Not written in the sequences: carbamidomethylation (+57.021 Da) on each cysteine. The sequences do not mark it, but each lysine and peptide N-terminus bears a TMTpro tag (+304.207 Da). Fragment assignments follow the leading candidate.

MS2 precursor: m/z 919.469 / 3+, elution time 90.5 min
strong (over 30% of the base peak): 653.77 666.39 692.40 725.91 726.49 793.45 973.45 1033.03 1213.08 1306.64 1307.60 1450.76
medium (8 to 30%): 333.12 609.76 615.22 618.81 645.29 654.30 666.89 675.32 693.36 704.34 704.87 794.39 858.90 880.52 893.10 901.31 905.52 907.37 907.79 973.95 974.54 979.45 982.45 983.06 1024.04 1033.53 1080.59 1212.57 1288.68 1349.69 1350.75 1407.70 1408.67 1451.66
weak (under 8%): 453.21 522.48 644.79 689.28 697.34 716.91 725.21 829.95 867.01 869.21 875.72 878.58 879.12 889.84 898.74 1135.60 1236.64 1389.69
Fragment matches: 333.12 [y3 +TGR]; 692.40 [y6 +PYV]; 793.45 [y7 +T]; 979.45 [y8 +W]; 1080.59 [y9 +T]; 1306.64 [y11 +PE]; 653.77 [y11²⁺]; 1407.70 [y12 +T]; 704.34 [y12²⁺]; 869.21 [y15²⁺ +DTL]; 905.52 [b6]; 1135.60 [b8 +DD]; 1236.64 [b9 +T]; 618.81 [b9²⁺]; 1349.69 [b10 +L]; 1450.76 [b11 +T]; 725.91 [b11²⁺]; 982.45 [b15²⁺]; 1033.03 [b16²⁺ +T]; 1213.08 [b19²⁺ +PYV]; 1288.68 [y11-H2O]; 644.79 [y11-H2O²⁺]; 1389.69 [y12-H2O]; 716.91 [b11-H2O²⁺]; 829.95 [b13-H2O²⁺]; 880.52 [b14-H2O²⁺]; 973.45 [b15-H2O²⁺]; 1024.04 [b16-H2O²⁺]; 675.32 [y6-NH3 or b10²⁺]; 693.36 [y6+i]; 794.39 [y7+i]; 1307.60 [y11+i]; 1350.75 [b10+i]; 1408.67 [y12+i]; 1451.66 [b11+i]
Peptide call: ATVDTIDDTLTPETWTPYVTGR (very strong, 99%)
Formula: C116[13C]7H191N27[15N]2O42
Matched intensity: 70%
Backbone bonds with an ion: 11 of 21
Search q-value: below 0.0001
Protein's organism: Streptomyces formicae
Precursor neutral mass: 2755.385 Da
Residues the ladder does not order: A1-I6, P12-E13, P17-V19, T20-R22

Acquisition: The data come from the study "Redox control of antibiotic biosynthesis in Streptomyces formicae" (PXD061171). The material is from Streptomyces formicae. The sample: material: whole-cell biomass; medium: SFM agar; time: 5 days growth. Enzymatic digestion was performed using trypsin. Precursors were fragmented using CID; instrument: Orbitrap Eclipse. Fragment m/z values are accurate only to about 0.5.